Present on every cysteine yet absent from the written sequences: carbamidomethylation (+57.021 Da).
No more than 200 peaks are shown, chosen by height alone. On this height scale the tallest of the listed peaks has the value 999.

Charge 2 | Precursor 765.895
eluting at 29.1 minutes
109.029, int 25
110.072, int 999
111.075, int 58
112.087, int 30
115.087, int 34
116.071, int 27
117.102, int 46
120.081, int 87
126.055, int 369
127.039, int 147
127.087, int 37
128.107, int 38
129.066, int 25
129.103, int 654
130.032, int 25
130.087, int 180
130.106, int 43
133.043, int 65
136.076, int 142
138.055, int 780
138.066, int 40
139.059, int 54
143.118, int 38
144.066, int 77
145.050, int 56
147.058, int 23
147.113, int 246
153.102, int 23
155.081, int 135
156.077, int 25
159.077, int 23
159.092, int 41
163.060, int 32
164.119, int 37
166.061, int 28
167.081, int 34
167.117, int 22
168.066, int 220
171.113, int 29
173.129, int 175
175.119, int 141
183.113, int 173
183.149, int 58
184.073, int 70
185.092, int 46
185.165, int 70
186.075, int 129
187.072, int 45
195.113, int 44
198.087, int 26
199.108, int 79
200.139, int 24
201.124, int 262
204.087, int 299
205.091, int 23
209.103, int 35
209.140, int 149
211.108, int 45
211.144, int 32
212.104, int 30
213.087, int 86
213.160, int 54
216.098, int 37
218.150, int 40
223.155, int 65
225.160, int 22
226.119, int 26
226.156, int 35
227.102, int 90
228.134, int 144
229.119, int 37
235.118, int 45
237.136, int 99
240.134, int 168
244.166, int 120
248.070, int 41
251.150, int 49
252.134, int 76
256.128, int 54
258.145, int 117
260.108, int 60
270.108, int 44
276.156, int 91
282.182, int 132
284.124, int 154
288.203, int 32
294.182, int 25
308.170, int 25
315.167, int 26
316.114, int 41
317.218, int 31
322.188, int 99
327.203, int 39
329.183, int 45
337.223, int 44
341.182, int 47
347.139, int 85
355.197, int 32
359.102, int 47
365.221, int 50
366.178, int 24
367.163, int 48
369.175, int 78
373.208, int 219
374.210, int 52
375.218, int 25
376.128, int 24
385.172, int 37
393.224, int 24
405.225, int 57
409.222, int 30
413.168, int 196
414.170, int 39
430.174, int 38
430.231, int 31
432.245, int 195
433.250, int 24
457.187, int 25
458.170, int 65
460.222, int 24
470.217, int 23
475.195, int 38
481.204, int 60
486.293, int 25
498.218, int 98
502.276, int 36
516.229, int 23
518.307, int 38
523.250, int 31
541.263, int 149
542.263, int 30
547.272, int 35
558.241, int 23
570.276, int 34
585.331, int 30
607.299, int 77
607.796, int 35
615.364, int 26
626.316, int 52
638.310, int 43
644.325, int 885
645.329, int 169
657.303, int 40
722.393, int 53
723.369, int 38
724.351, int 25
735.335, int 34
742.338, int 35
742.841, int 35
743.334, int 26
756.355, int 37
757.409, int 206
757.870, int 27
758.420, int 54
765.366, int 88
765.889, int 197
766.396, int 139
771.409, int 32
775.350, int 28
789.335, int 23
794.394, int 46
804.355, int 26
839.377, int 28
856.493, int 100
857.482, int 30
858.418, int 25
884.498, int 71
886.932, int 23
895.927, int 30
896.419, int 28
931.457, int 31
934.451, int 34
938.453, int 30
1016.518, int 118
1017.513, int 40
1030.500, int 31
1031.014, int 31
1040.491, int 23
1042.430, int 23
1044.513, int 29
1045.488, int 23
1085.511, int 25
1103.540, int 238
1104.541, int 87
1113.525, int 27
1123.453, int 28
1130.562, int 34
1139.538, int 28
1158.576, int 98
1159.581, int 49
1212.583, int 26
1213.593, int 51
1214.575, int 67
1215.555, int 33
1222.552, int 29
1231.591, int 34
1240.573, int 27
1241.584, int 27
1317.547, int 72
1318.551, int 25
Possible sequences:
  VTVQSCVIPDGVEK (99%)
Elemental formula: C65H111N17O23S
Calculated mass: 1529.7759 Da
Matched intensity: 32%
Protein: Major sperm protein (M513_06842, A0A085M4Y3)
Measured neutral mass: 1529.775 Da
Order not fixed by the main ion series: V1-T2, C6-V7, G11-V12
Identified fragments: 644.325 [y6]; 129.103 [y1-H2O]; 201.124 [b2]; 147.113 [y1]; 1103.540 [y10]; 757.409 [y7]; 432.245 [y4]; 130.087 [y1-NH3]; 173.129 [a2]; 183.113 [b2-H2O]; 645.329 [y6 13C]; 282.182 [b3-H2O]; 1016.518 [y9]; 258.145 [y2-H2O]; 498.218 [int. PDGVE]; 276.156 [y2]; 1104.541 [y10 13C]; 347.139 [int. SCV]; 369.175 [int. PDGV]; 607.299 [y11-H2O²⁺]; 1214.575 [y11-NH3]; 133.043 [imm. C(cam)]; 626.316 [y6-H2O]; 1213.593 [y11-H2O]; 329.183 [int. TVQ]; 270.108 [int. PDG]; 130.106 [y1-H2O 13C]; 657.303 [b6-H2O]; 1017.513 [y9 13C]; 475.195 [int. VQSC]; 607.796 [y11-H2O²⁺ 13C]; 547.272 [y5]; 1231.591 [y11]; 1139.538 [b11-NH3]; 315.167 [int. VQS]; 433.250 [y4 13C]; 460.222 [int. SCVI]; 376.128 [int. QSC]

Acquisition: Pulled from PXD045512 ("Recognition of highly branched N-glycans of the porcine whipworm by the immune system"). The sample was taken from Trichuris suis. Cleavage enzyme: trypsin. What were the spectra measured on? Q Exactive.